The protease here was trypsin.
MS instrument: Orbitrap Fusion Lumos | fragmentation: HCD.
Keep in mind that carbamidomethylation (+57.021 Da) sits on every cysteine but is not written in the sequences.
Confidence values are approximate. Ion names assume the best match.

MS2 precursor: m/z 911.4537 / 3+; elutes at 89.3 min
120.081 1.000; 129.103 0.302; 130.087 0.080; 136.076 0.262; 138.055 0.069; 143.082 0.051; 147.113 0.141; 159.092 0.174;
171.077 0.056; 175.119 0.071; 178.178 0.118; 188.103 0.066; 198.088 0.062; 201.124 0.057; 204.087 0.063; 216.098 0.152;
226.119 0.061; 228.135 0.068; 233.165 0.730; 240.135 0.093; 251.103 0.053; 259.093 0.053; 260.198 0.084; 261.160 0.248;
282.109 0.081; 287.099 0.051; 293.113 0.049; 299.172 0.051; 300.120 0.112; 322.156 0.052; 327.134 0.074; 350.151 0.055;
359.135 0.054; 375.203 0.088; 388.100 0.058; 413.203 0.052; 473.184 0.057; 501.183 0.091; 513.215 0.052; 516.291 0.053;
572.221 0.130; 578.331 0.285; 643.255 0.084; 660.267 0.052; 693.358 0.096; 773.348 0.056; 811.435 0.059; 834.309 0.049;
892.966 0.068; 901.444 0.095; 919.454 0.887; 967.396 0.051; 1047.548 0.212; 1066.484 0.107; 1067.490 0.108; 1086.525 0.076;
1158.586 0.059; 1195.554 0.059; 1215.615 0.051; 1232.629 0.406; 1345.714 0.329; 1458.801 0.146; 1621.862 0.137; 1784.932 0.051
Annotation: 147.113 y1 +K, 260.198 y2 +L, 578.331 y6, 693.358 y7 +D, 919.454 y9 +PE, 1047.548 y10 +K, 1232.629 y12 +GQ, 1345.714 y13 +L, 1458.801 y14 +I, 1621.862 y15 +Y, 811.435 y15(2+), 1784.932 y16 +Y, 892.966 y16(2+), 261.160 b2 +FL, 375.203 b3 +N, 129.103 y1-H2O, 130.087 y1-NH3, 901.444 y9-H2O, 1158.586 y11-NH3, 233.165 a2, 188.103 int. NT-CO, 198.088 int. NT-H2O, 216.098 int. NT, 228.135 int. LN, 287.099 int. NGD, 299.172 int. LGQ, 322.156 int. WY-CO, 327.134 int. YY, 350.151 int. WY, 359.135 int. GDW, 513.215 int. WYY, 120.081 Imm-F, 136.076 Imm-Y, 159.092 Imm-W
Top candidate: FLNTNGDWYYILGQKPEDGGGFLK
Conf.: 0.99
Chemical formula: C128H182N30O37; Monoisotopic mass: 2731.3282 Da; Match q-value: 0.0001; Neutral mass: 2731.339 Da